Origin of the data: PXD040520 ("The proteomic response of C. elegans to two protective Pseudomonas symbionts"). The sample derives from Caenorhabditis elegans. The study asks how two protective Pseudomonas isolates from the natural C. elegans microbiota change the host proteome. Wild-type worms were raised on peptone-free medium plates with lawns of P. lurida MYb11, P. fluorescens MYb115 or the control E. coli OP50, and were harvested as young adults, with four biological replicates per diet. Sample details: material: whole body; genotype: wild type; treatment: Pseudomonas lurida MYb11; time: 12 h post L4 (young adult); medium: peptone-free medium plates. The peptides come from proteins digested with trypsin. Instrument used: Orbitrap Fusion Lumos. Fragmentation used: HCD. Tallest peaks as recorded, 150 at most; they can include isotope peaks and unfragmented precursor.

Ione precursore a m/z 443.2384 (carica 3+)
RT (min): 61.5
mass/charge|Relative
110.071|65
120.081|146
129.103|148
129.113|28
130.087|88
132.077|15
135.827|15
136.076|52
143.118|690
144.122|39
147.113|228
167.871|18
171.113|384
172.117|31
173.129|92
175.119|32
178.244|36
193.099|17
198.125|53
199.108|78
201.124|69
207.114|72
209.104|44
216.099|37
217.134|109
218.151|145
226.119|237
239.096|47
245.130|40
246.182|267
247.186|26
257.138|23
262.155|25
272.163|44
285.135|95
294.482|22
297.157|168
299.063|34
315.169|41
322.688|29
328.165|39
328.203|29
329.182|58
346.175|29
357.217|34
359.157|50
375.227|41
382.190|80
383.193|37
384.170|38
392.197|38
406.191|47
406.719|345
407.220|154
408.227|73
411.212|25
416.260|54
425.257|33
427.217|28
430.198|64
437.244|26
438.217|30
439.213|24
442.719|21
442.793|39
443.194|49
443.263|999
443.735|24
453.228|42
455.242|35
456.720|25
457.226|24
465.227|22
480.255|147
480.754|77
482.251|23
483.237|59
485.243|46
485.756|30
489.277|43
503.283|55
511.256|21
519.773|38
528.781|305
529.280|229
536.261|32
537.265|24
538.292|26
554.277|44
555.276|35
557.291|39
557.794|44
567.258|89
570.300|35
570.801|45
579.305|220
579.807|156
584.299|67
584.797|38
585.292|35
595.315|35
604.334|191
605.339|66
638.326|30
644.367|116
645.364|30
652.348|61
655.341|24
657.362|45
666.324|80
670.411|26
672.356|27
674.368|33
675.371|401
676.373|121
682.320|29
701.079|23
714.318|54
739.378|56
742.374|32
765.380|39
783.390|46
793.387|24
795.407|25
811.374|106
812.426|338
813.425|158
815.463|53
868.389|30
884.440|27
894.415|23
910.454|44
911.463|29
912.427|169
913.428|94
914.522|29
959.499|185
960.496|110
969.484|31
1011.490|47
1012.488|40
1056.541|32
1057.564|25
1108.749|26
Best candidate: AVTPFHATQEVK
Estimated probability: 0.99
Close rivals: none
Mods: none | Theoretical neutral mass: 1326.6932 Da | Share of listed intensity explained: 58% | Bond coverage: 10 of 11 | Observed mass: 1326.693 Da
What each peak is: 143.12 [a2] | 675.37 [y6] | 171.11 [b2] | 406.72 [y7^2+] | 812.43 [y7] | 528.78 [y9^2+] | 246.18 [y2] | 529.28 [y9^2+ isotope] | 147.11 [y1] | 579.31 [y10^2+] | 604.33 [y5] | 959.50 [y8] | 813.43 [y7 isotope] | 579.81 [y10^2+ isotope] | 407.22 [y7^2+ isotope] | 129.10 [y1-H2O] | 480.26 [y8^2+] | 120.08 [imm F] | 676.37 [y6 isotope] | 960.50 [y8 isotope] | 217.13 [internal-PF-CO] | 285.14 [internal-FH] | 173.13 [internal-VT-CO] | 130.09 [y1-NH3] | 382.19 [internal-PFH] | 199.11 [internal-TP] | 480.75 [y8^2+ isotope] | 201.12 [internal-VT] | 605.34 [y5 isotope] | 110.07 [imm H] | 430.20 [internal-ATQE] | 483.24 [internal-TPFH] | 329.18 [y6-H2O^2+] | 503.28 [y4] | 359.16 [internal-TQE] | 570.80 [y10-H2O^2+ isotope] | 657.36 [y6-H2O] | 209.10 [internal-HA] | 554.28 [internal-PFHAT] | 272.16 [b3] | 453.23 [internal-PFHA] | 375.23 [y3] | 245.13 [internal-PF] | 328.17 [internal-TPF-H2O] | 144.12 [a2 isotope] | 519.77 [y9-H2O^2+] | 383.19 [internal-PFH isotope] | 570.30 [y10-H2O^2+] | 357.22 [y3-H2O] | 1056.54 [y9] | 172.12 [b2 isotope] | 346.18 [internal-TPF] | 247.19 [y2 isotope] | 795.41 [y7-NH3]